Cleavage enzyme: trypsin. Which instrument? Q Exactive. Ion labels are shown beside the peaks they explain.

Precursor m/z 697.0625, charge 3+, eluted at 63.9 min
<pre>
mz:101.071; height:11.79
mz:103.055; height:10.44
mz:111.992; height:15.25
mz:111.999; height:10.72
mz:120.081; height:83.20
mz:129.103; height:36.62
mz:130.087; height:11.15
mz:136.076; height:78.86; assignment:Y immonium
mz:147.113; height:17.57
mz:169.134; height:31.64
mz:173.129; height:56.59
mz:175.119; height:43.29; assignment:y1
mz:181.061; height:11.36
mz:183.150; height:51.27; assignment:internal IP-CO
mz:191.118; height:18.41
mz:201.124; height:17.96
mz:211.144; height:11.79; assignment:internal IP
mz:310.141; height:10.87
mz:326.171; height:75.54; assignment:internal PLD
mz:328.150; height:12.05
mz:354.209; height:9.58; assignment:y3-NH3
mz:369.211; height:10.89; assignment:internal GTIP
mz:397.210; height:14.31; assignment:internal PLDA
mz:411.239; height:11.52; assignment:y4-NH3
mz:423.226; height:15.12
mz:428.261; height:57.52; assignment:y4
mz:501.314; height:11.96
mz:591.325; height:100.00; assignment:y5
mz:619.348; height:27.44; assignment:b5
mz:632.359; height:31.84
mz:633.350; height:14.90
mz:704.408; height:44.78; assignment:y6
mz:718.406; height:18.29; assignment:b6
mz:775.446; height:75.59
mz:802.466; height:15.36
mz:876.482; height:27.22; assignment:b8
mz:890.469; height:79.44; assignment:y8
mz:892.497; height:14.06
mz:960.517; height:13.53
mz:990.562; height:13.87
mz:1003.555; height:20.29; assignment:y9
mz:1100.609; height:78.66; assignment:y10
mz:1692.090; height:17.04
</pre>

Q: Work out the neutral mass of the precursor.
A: The expression (m/z − 1.00728) × 3 evaluates to 2088.166 Da.

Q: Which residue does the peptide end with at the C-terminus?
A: Arginine (R)

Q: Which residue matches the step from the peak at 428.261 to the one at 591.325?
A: The peaks are 163.064 apart, matching tyrosine (Y) with residue mass 163.063.

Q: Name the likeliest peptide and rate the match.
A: KYVDIVGTIPLDAIYGPVR
Estimated probability: 0.99